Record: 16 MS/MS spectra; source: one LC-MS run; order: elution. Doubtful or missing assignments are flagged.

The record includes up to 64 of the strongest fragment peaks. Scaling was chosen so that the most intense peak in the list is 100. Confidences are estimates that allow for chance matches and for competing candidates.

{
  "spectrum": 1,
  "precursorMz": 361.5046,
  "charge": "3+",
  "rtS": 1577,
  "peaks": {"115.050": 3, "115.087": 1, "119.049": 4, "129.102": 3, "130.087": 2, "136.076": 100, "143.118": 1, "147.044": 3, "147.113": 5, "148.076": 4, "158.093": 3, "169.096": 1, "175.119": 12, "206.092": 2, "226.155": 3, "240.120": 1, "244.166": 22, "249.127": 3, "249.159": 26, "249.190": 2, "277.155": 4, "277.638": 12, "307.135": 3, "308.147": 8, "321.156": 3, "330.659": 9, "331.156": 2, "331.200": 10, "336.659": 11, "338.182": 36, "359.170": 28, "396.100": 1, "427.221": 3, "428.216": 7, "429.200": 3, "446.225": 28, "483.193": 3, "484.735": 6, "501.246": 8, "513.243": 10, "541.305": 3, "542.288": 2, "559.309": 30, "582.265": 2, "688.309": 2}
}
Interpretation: GGDRD[-18.0106]VYYR (confidence 80%) or GGD[-18.0106]RDVYYR (confidence 5%) or something unlisted (confidence 15%)
Neutral mass: 1081.492 Da
Identified fragments (first sequence):
b2: 115.050
Y immonium: 136.076
y1-NH3: 158.093
y1: 175.119
y2-NH3: 321.156
y2: 338.182
y6^2: 427.221
b5: 483.193
y7^2: 484.735
y3: 501.246
y8^2: 513.243
b6: 582.265

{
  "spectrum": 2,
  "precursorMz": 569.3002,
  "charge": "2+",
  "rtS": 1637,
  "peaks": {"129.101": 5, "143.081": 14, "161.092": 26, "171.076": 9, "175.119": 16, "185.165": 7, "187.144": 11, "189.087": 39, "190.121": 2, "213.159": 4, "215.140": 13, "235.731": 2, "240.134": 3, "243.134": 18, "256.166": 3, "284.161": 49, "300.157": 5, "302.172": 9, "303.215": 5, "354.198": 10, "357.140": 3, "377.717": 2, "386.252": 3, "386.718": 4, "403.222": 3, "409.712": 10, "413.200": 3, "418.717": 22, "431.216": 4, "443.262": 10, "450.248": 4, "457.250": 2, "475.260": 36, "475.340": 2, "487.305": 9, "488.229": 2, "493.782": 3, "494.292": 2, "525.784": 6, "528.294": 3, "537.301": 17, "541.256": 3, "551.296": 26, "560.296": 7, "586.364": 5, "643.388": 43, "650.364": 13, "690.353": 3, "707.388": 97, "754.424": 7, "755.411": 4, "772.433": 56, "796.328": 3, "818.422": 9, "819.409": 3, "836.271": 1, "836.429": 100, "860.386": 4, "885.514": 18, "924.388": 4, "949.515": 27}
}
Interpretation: STIEGVTM[+15.9949]KR (confidence 99%)
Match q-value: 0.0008
Neutral mass: 1136.586 Da
Order taken from the database: none
Identified fragments:
a2: 161.092
b2-H2O: 171.076
y1: 175.119
int(TI-CO): 187.144
b2: 189.087
int(TI): 215.140
int(IE): 243.134
b3-H2O: 284.161
int(IEG): 300.157
b3: 302.172
y2: 303.215
y6^2: 354.198
y3-CH4SO: 386.252
y7-CH4SO^2: 386.718
a4: 403.222
y7-H2O^2: 409.712
b4-H2O: 413.200
y7^2: 418.717
b4: 431.216
y8-CH4SO^2: 443.262
y3: 450.248
y8^2: 475.260
b5: 488.229
y9-CH4SO^2: 493.782
y9^2: 525.784
precursor-CH4SO^2: 537.301
y4: 551.296
precursor-H2O^2: 560.296
y5-CH4SO: 586.364
y6-CH4SO: 643.388
y5: 650.364
y6-NH3: 690.353
y6: 707.388
y7-CH4SO: 772.433
y7-H2O: 818.422
y7-NH3: 819.409
y7: 836.429
y8-CH4SO: 885.514
y8: 949.515

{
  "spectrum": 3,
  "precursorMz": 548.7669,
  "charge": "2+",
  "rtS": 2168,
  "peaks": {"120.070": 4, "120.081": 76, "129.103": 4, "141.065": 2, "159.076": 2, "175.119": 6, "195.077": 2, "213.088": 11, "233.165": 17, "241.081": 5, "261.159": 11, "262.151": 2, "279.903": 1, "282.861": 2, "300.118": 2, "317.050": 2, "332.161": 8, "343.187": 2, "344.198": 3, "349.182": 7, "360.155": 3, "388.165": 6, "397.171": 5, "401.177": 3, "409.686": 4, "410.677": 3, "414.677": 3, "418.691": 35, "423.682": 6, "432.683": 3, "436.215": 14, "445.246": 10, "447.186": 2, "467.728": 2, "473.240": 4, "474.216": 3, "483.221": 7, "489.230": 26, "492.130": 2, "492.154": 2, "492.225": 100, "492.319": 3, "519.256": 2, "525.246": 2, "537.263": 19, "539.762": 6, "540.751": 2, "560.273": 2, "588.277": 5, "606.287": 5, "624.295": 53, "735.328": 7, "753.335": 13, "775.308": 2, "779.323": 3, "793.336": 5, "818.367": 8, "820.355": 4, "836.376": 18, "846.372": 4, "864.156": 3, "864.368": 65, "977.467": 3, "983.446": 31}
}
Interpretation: LFT[-18.0106]ESTSSSR (confidence 90%)
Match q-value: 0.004
Neutral mass: 1095.519 Da
Order taken from the database: none
Identified fragments:
F immonium: 120.081
y1: 175.119
int(T[-18.0106]E-H2O): 195.077
int(T[-18.0106]E): 213.088
a2: 233.165
b2: 261.159
y2: 262.151
int(T[-18.0106]ES): 300.118
b3: 344.198
y3: 349.182
int(FT[-18.0106]E): 360.155
y8-H2O^2: 409.686
y8^2: 418.691
y4: 436.215
a4: 445.246
int(FT[-18.0106]ES): 447.186
b4: 473.240
y9-H2O^2: 483.221
y9^2: 492.225
y5-H2O: 519.256
y5: 537.263
precursor-H2O^2: 539.762
b5: 560.273
y6-H2O: 606.287
y6: 624.295
y7-H2O: 735.328
y7: 753.335
y8-H2O: 818.367
y8: 836.376
y9: 983.446

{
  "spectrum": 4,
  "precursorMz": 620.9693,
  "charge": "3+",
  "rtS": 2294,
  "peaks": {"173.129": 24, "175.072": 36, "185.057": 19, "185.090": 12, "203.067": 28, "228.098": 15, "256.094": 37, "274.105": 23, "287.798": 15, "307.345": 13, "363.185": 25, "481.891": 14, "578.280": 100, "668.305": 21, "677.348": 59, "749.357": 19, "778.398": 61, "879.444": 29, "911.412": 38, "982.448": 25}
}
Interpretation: DSAVGHTVSGATTVSQSEK (confidence 99%)
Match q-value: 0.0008
Neutral mass: 1859.886 Da
Order taken from the database: D1-S2, V4-T7, V8-G10, S15-Q16, S17-K19
Identified fragments:
a2: 175.072
b2-H2O: 185.057
b2: 203.067
b3-H2O: 256.094
b3: 274.105
y3: 363.185
y5: 578.280
b7: 668.305
y6: 677.348
b8-H2O: 749.357
y7: 778.398
y8: 879.444
b10: 911.412
b11: 982.448

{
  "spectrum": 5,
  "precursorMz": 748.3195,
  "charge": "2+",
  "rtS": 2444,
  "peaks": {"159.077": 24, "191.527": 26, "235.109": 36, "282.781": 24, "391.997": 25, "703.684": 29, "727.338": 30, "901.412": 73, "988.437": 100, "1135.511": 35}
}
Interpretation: SASDFSSSSSYSQR (confidence 90%)
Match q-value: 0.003
Neutral mass: 1494.624 Da
Order taken from the database: S1-A2, S3-D4, S9-R14
Identified fragments:
b2: 159.077
int(FS): 235.109
y6: 727.338
y8: 901.412
y9: 988.437
y10: 1135.511

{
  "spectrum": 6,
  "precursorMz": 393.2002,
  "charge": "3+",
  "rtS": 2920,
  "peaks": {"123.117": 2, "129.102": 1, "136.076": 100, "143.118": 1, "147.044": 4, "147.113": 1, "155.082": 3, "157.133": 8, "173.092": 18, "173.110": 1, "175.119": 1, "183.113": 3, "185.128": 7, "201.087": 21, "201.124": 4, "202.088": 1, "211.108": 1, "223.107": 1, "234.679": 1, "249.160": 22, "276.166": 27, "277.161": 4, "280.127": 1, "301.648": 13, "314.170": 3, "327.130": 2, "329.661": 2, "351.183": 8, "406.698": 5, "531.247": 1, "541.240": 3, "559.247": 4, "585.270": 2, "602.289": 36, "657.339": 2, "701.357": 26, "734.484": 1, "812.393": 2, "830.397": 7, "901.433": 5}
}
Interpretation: YLAEVAT[-18.0106]GDTR (confidence 60%) or YLAEVATGD[-18.0106]TR (confidence 25%) or something unlisted (confidence 15%)
Neutral mass: 1176.579 Da
Identified fragments (first sequence):
Y immonium: 136.076
int(AT[-18.0106]): 155.082
int(LA-CO): 157.133
int(AE-CO): 173.092
y1: 175.119
int(LA): 185.128
int(AE): 201.087
int(AE) M+1: 202.088
a2: 249.160
y2: 276.166
y6^2: 301.648
int(LAE): 314.170
int(AT[-18.0106]GD): 327.130
y7^2: 351.183
y8-H2O^2: 406.698
y5: 531.247
y6: 602.289
y7: 701.357
y8-H2O: 812.393
y8: 830.397
y9: 901.433

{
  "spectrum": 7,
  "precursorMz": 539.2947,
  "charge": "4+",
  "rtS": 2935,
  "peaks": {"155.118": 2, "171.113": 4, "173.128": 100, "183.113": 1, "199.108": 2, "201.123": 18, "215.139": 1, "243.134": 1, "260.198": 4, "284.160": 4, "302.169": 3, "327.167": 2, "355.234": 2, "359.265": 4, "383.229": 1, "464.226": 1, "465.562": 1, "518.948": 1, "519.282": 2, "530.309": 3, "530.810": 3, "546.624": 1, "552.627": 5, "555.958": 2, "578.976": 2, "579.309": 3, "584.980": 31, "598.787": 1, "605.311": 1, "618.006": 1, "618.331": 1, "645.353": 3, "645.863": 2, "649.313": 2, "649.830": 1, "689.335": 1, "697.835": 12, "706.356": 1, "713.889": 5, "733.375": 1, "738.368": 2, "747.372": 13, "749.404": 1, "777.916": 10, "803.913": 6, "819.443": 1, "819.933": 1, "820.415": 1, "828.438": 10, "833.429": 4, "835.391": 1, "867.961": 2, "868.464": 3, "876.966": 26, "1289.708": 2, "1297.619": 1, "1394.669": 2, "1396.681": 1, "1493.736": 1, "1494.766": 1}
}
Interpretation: TVTVPTGAHSTIREQTDVIK as its M+1 isotope (confidence 99%)
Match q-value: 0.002
Neutral mass: 2153.150 Da (M+1 peak)
Order taken from the database: T1-V2, S10-D17, I19-K20
Identified fragments:
int(PT-CO): 171.113
a2: 173.128
b2-H2O: 183.113
int(PT): 199.108
b2: 201.123
int(TI): 215.139
y2: 260.198
b3-H2O: 284.160
b3: 302.169
int(PTGA): 327.167
y3: 359.265
b4-H2O: 383.229
int(PTGAH): 464.226
y14^3: 518.948
y14^3 M+1: 519.282
y15^3: 552.627
y16^3: 584.980
y17^3: 618.006
y11^2: 645.353
y12^2: 713.889
y13^2: 749.404
y14^2: 777.916
y15-H2O^2: 819.443
y15-NH3^2: 819.933
y15^2: 828.438
y16-H2O^2: 867.961
y16-NH3^2: 868.464
y16^2: 876.966
y11: 1289.708

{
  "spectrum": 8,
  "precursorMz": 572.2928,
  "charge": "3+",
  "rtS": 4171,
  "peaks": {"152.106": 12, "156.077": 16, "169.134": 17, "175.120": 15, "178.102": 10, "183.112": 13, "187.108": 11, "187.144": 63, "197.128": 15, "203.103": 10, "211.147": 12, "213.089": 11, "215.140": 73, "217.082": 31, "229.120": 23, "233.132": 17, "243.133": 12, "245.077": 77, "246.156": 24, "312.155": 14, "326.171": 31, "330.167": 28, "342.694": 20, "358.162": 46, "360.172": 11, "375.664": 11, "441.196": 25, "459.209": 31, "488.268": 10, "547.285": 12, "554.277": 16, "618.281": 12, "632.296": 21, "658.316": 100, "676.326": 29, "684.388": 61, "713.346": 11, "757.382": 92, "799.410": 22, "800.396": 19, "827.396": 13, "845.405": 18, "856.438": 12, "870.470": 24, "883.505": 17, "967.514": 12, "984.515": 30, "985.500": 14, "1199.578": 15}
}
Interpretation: ITGSSADVNIVE[-18.0106]TAEAR (confidence 80%) or something unlisted (confidence 20%)
Neutral mass: 1713.857 Da
Identified fragments:
y1: 175.120
a2: 187.144
b2-H2O: 197.128
int(E[-18.0106]T): 213.089
b2: 215.140
y2: 246.156
int(VE[-18.0106]T): 312.155
y5: 547.285
b7: 632.296
y6: 658.316
b8-H2O: 713.346
y7: 757.382
b9-H2O: 827.396
b9: 845.405
y8: 870.470
y9: 984.515

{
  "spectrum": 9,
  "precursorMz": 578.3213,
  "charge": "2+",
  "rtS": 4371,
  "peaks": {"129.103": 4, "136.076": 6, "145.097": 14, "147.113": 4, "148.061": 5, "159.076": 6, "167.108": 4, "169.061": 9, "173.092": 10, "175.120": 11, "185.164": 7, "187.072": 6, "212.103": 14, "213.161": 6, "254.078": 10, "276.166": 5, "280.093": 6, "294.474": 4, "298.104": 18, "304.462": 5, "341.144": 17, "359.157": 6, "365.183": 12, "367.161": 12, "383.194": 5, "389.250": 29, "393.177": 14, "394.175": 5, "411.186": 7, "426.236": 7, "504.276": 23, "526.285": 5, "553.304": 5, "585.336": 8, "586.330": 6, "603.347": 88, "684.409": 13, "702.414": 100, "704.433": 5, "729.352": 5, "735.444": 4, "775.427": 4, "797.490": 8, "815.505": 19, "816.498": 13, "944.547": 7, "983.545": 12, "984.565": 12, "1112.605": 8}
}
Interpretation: ATGE[-18.0106]IVVDLTR (confidence 70%) or AT[-18.0106]GEIVVDLTR (confidence 5%) or something unlisted (confidence 25%)
Neutral mass: 1154.628 Da
Identified fragments (first sequence):
a2: 145.097
int(TG): 159.076
int(GE[-18.0106]): 169.061
b2: 173.092
y1: 175.120
int(IV-CO): 185.164
b3-H2O: 212.103
int(IV): 213.161
y2: 276.166
b4: 341.144
int(TGE[-18.0106]I): 383.194
y3: 389.250
y4: 504.276
b6: 553.304
y5-H2O: 585.336
y5-NH3: 586.330
y5: 603.347
y6-H2O: 684.409
y6: 702.414
y7-H2O: 797.490
y7: 815.505
y9: 983.545

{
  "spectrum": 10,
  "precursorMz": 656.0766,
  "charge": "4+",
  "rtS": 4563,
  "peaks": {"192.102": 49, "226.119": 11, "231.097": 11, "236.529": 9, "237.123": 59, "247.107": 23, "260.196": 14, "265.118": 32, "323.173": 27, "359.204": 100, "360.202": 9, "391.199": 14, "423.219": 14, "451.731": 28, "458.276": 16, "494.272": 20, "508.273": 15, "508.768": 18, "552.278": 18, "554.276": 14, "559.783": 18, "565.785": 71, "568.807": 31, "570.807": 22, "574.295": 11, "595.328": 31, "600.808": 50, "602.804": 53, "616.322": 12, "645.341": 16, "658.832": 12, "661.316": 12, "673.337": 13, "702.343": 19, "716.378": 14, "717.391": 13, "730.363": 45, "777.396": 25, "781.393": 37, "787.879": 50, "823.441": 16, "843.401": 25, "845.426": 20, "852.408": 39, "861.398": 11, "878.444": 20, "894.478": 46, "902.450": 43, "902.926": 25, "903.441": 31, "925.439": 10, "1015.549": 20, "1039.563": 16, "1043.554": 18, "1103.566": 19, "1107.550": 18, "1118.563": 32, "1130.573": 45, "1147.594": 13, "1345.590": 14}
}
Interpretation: AVVHHTAEGIDWTPPQTPSM[+15.9949]W[+3.9949]IK (confidence 75%) or AVVHHTAEGIDW[+3.9949]TPPQTPSM[+15.9949]WIK (confidence 5%) or something unlisted (confidence 20%)
Neutral mass: 2620.277 Da
Identified fragments (first sequence):
y2: 260.196
b6^2: 323.173
y6^2: 391.199
b8^2: 423.219
b9^2: 451.731
b10^2: 508.273
y9^2: 554.276
b11^2: 565.785
y10-CH4SO^2: 570.807
y10^2: 602.804
b6: 645.341
b12^2: 658.832
b7: 716.378
y6-CH4SO: 717.391
y6: 781.393
b8: 845.426
b9: 902.450
b10: 1015.549
y9-CH4SO: 1043.554
y9: 1107.550
b11: 1130.573

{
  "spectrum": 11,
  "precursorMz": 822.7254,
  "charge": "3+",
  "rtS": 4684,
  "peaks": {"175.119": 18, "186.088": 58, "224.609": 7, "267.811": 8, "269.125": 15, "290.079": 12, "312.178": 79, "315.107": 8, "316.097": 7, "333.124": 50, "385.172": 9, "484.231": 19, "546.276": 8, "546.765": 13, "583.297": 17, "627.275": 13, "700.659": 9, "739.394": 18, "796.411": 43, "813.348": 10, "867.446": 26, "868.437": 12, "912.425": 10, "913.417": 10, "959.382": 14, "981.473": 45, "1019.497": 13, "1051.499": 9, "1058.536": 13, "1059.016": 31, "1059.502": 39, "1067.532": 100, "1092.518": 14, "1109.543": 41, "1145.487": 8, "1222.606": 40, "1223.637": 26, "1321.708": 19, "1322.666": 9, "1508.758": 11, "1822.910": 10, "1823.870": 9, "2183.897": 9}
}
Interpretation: ANM[+15.9949]PGTENGAWVLQNAGGVVGDHR (confidence 99%)
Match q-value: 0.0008
Neutral mass: 2465.154 Da
Order taken from the database: A1-N2, P4-A10, G18-V19, G21-D22
Identified fragments:
y1: 175.119
b2: 186.088
b3-CH4SO: 269.125
y2: 312.178
b3-H2O: 315.107
b3-NH3: 316.097
b3: 333.124
int(PGTE): 385.172
y4: 484.231
y11-H2O^2: 546.276
y11-NH3^2: 546.765
y5: 583.297
y7: 739.394
y8: 796.411
y9: 867.446
b10: 959.382
y10: 981.473
y21-H2O^2: 1058.536
y21-NH3^2: 1059.016
y21^2: 1067.532
y11-NH3: 1092.518
y11: 1109.543
b11: 1145.487
y12: 1222.606
y13: 1321.708

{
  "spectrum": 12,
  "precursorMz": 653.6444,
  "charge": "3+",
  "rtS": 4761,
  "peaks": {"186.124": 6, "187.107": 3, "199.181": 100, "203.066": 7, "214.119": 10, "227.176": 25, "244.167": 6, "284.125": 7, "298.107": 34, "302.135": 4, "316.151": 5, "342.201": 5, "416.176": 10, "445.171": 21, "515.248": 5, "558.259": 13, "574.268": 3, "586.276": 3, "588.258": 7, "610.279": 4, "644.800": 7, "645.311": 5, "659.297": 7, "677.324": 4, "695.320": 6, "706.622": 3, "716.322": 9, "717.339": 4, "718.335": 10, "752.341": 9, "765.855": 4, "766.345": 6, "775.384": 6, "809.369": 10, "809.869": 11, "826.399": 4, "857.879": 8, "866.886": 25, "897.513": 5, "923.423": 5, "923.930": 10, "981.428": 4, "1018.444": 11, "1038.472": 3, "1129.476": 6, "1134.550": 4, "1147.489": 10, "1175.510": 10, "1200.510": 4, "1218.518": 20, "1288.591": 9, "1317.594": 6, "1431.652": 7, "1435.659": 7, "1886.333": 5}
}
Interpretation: LLDSVNVAEHEGHLFC[+47.9847]K (confidence 90%)
Neutral mass: 1957.911 Da
Order taken from the database: H10-E11, C16-K17
Identified fragments:
int(VN-CO): 186.124
int(SV): 187.107
a2: 199.181
int(DS): 203.066
int(VN): 214.119
b2: 227.176
int(DSV-H2O): 284.125
y2: 298.107
int(DSV): 302.135
int(LDS): 316.151
b3: 342.201
int(DSVN): 416.176
y3: 445.171
y4: 558.259
y11^2: 659.297
y5: 695.320
y12^2: 716.322
y6: 752.341
y13^2: 765.855
y14^2: 809.369
y14^2 M+1: 809.869
y15-H2O^2: 857.879
y15^2: 866.886
y16^2: 923.423
y16^2 M+1: 923.930
y8: 1018.444
y9-H2O: 1129.476
y9: 1147.489
y10-H2O: 1200.510
y10: 1218.518
y11: 1317.594
y12: 1431.652

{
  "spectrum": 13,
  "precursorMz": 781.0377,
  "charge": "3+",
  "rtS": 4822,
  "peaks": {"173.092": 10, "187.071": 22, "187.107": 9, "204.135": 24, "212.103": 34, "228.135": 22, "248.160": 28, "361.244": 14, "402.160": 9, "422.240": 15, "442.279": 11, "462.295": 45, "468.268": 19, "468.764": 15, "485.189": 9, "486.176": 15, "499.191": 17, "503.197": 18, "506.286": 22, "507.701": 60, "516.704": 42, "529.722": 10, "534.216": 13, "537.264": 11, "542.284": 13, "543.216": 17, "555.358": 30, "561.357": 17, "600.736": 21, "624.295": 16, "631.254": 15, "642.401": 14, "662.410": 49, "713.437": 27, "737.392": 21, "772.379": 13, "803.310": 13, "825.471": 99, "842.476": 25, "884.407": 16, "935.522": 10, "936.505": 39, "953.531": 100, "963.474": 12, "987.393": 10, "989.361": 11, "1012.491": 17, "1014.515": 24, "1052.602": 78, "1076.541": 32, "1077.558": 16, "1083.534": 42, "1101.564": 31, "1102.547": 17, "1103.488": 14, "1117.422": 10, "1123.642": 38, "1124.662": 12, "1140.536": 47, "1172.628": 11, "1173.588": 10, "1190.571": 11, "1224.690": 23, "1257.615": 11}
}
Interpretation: DAPNSGM[+15.9949]QN[+0.9840]GQTAVQYTVTLTK (confidence 65%) or DAPN[+0.9840]SGM[+15.9949]QNGQTAVQYTVTLTK (confidence 25%) or DAPNSGM[+15.9949]Q[+0.9840]NGQTAVQYTVTLTK (confidence 5%)
Neutral mass: 2340.091 Da
Identified fragments (first sequence):
int(TA): 173.092
b2: 187.071
int(PN): 212.103
int(VQ): 228.135
y2: 248.160
y3: 361.244
int(N[+0.9840]GQT): 402.160
y4: 462.295
y8-H2O^2: 468.268
y5: 561.357
int(PNSGM[+15.9949]Q): 631.254
y6: 662.410
y7: 825.471
y8-H2O: 935.522
y8-NH3: 936.505
y8: 953.531
y18-H2O^2: 963.474
b10: 989.361
y9: 1052.602
b11: 1117.422
y10: 1123.642
y11: 1224.690

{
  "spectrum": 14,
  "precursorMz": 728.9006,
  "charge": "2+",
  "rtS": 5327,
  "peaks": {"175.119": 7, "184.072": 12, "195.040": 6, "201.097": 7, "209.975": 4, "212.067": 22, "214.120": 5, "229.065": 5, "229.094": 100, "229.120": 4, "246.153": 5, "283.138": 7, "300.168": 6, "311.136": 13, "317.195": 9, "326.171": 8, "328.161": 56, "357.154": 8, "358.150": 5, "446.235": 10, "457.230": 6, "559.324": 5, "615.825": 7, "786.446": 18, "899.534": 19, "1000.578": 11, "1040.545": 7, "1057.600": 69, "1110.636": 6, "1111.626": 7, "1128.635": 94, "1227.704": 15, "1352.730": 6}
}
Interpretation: NNVAGTLNLLEAAR as its M+1 isotope (confidence 99%)
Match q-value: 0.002
Neutral mass: 1455.787 Da (M+1 peak)
Order taken from the database: N8-L9
Identified fragments:
y1: 175.119
a2: 201.097
b2-NH3: 212.067
int(NV): 214.120
b2: 229.094
y2: 246.153
a3: 300.168
b3-NH3: 311.136
y3: 317.195
b3: 328.161
y4: 446.235
y5: 559.324
y7: 786.446
y8: 899.534
y9: 1000.578
y10: 1057.600
y11: 1128.635
y12: 1227.704

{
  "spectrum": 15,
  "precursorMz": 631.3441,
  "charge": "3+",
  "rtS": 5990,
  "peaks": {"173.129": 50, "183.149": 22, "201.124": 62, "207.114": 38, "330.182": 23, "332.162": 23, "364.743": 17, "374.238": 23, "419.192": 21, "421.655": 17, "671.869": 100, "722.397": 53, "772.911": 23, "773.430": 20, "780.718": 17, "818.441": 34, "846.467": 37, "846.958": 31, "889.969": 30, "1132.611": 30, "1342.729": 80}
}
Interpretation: LSFTTPIDAKW[+15.9949]ELNIK (confidence 70%) or something unlisted (confidence 30%)
Neutral mass: 1891.010 Da
Identified fragments:
a2: 173.129
b2: 201.124
b3-H2O: 330.182
y3: 374.238
y11^2: 671.869
y12^2: 722.397
y13^2: 772.911
y6: 818.441
y14^2: 846.467
y15^2: 889.969
y9: 1132.611
y11: 1342.729

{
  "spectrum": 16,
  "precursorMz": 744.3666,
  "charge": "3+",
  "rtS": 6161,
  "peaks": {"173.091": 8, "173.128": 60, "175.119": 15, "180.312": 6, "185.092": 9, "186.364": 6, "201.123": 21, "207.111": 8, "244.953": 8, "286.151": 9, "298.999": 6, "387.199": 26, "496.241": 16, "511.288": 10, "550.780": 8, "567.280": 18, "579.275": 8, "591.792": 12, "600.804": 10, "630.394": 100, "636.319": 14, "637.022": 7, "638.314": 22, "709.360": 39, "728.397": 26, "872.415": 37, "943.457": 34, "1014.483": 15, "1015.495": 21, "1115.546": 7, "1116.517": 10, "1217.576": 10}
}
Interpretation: TVGSALQSAAETTAAYAAAGYEK (confidence 90%)
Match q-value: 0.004
Neutral mass: 2230.078 Da
Order taken from the database: T1-V2, G3-E11, G20-K23
Identified fragments:
int(TA): 173.091
a2: 173.128
b2: 201.123
y4: 496.241
b6-H2O: 511.288
y5: 567.280
y6: 638.314
y7: 709.360
y8: 872.415
y9: 943.457
y10: 1014.483
b11: 1015.495
y11: 1115.546

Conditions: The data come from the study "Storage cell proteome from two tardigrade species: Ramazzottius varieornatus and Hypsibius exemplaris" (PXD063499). The study covers Ramazzottius varieornatus and Hypsibius exemplaris. Sample conditions: material: storage cells; treatment: starved 48 h. Protease: trypsin. Setup: Orbitrap Exploris 480, HCD.